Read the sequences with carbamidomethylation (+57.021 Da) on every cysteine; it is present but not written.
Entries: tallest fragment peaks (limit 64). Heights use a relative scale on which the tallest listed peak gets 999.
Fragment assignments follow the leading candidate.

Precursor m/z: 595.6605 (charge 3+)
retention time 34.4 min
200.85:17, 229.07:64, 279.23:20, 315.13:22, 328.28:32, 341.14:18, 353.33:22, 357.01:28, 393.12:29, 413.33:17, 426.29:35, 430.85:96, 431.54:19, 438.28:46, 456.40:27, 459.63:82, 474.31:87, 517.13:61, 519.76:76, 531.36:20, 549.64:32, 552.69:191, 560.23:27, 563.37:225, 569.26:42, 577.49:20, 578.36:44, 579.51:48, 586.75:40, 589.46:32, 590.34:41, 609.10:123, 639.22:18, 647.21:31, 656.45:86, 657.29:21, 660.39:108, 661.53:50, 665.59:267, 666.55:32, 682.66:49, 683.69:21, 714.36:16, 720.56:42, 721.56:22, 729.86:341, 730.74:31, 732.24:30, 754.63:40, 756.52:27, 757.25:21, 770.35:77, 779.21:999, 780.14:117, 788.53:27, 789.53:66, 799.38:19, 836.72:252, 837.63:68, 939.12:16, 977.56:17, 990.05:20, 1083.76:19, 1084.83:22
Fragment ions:
474.31: y4
589.46: y5 +D
660.39: y6 +A
789.53: y7 +E
459.63: y8++ +K
552.69: y10++ +AD
609.10: y11++ +I
665.59: y12++ +L
729.86: y13++ +Q
779.21: y14++ +V
836.72: y15++ +D
328.28: b3 +LDV
569.26: b5 +QL
563.37: b10++
656.45: b12++ or y12-H2O++
661.53: y6 M+1
Candidates: {"LDVQLIADKEADDLVK": 0.99}
PTMs: none
Precursor mass error: +1.6 ppm
Backbone bonds with an ion: 11 of 15
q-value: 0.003
Measured neutral mass: 1783.960 Da
Order not fixed by the main ion series: A7-D8, D13-K16

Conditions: Conditions of this sample: organism: bioreactor sludge metagenome; material: anaerobic bioreactor sludge; extract: SDS-PAGE gel fraction, trypsin digest; method: nanoLC-MS/MS, LTQ-Orbitrap. The sample was digested using trypsin. Tandem mass spectra were obtained by CID. Fragment m/z values are accurate only to about 0.5.